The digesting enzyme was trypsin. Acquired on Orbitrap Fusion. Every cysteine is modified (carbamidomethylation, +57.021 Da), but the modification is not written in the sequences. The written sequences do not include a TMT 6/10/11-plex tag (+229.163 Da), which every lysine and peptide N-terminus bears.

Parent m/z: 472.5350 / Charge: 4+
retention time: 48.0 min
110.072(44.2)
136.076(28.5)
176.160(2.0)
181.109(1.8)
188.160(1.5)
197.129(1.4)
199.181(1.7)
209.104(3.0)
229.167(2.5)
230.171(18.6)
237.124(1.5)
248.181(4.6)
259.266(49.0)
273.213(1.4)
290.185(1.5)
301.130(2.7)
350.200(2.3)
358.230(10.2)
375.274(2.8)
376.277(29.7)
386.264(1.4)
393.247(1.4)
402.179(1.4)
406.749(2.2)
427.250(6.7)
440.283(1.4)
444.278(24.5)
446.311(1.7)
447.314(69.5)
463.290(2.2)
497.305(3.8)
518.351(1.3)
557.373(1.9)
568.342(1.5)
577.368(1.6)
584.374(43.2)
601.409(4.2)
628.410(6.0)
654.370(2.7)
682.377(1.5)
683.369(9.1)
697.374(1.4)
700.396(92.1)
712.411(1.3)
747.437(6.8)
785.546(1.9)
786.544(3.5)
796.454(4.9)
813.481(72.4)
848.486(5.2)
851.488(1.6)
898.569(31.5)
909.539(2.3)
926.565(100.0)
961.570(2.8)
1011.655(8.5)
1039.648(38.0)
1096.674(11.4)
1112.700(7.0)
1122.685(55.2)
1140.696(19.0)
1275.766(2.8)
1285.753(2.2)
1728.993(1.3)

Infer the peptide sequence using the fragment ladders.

The precursor has m/z 472.5350 and charge 4+, which gives a neutral mass of 1886.111 Da.

y series, C-terminal end first, starting from the mass of water plus a proton (19.018):
y1 376.277: +357.259 = K(+229.16)
y2 447.314: +71.037 = A
y3 584.374: +137.060 = H
y4 747.437: +163.063 = Y
y5 848.486: +101.049 = T
y6 961.570: +113.084 = L/I
The whole peptide (MH+) lies 925.55 above the last y ion, matching a gap, not read here

b ions in order from the N-terminus, measured from a proton (1.007):
b? 700.396: +699.389 = a gap, not read here
b? 813.481: +113.085 = L/I
b? 926.565: +113.084 = L/I
b? 1039.648: +113.083 = L/I
b? 1140.696: +101.048 = T

The steps fix <699.389>LLLTYHAK, where a mass stands for residues that they leave open. Read L as L or I.

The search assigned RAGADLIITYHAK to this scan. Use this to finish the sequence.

699.389: (tmt)-RAGAD, 699.387 by calculation
Its calculated mass is 1886.114 Da, and the precursor gives 1886.111.

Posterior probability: 99%
Peaks accounted for: imm(H) = 110.07, imm(Y) = 136.08, int(HA-CO) = 181.11, int(HA) = 209.10, tag ion = 230.17, int(YH) = 301.13, y1 = 376.28, int(TYH) = 402.18, b2-NH3 = 440.28, y2 = 447.31, b3-NH3 = 497.31, b4-NH3 = 568.34, y3 = 584.37, b5-NH3 = 683.37, b5 = 700.40, y4 = 747.44, b6-NH3 = 796.45, b6 = 813.48, y5 = 848.49, a7 = 898.57, b7-NH3 = 909.54, b7 = 926.57, y6 = 961.57, a8 = 1011.66, b8 = 1039.65, a9 = 1112.70, b9-H2O = 1122.69, b9 = 1140.70, b10-H2O = 1285.75